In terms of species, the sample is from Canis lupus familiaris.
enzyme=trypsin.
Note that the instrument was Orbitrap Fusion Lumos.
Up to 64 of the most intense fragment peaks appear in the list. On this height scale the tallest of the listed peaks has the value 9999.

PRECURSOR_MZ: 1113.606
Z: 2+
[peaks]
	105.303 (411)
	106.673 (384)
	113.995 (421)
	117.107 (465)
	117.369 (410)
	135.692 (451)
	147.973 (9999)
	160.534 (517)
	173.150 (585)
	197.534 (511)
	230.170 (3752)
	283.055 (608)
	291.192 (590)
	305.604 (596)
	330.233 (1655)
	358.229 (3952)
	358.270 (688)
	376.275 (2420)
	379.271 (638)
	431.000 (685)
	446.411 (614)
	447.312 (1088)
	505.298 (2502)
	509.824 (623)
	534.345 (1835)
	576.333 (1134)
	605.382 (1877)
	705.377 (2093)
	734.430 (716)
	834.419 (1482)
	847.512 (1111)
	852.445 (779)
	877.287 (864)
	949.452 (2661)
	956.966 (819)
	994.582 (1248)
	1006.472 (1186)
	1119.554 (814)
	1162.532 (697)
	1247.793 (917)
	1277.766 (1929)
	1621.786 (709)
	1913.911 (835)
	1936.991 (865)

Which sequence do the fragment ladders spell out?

The precursor has m/z 1113.606 and charge 2+, which gives a neutral mass of 2225.197 Da.

Stepping through the y ions from the C-terminus, beginning from water plus a proton (19.018):
y1 376.275: +357.257 = K(+229.16)
y2 447.312: +71.037 = A
y3 534.345: +87.033 = S
y4 605.382: +71.037 = A
y5 734.430: +129.048 = E
y6 847.512: +113.082 = L/I
y7 994.582: +147.070 = F
y? 1277.766: +283.184 = a gap (residues unknown)
From the final y ion to the full peptide (MH+): 948.44 = a gap (residues unknown)

The b-ion series, read from the N-terminus, with a start of 1.007 (one proton):
b1 358.229: +357.222 = Q with the terminal +229.16
b2 505.298: +147.069 = F
b3 576.333: +71.035 = A
b4 705.377: +129.044 = E
b5 834.419: +129.042 = E
b6 949.452: +115.033 = a gap consistent with D
b7 1006.472: +57.020 = G
b8 1119.554: +113.082 = L/I

Joining the ladders at b 1119.554 and y 994.582: 113.08 = L/I

What the steps support is (+229.16)-QFAEE[115.033]GLLFLEASAK(+229.16); they leave the rest open. Mass does not tell L from I, so L stands for either.

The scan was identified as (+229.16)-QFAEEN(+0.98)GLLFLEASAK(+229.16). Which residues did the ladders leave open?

115.033: N(+0.98), 115.027 by calculation
Total: 2225.199 Da calculated, 2225.197 Da from the precursor.

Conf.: 99%
Identified fragments: 376.275 y1, 447.312 y2, 534.345 y3, 605.382 y4, 734.430 y5, 847.512 y6, 994.582 y7, 1277.766 y10, 358.229 b1, 505.298 b2, 576.333 b3, 705.377 b4, 834.419 b5, 949.452 b6, 1006.472 b7, 1119.554 b8, 330.233 a1, 230.170 cleaved tag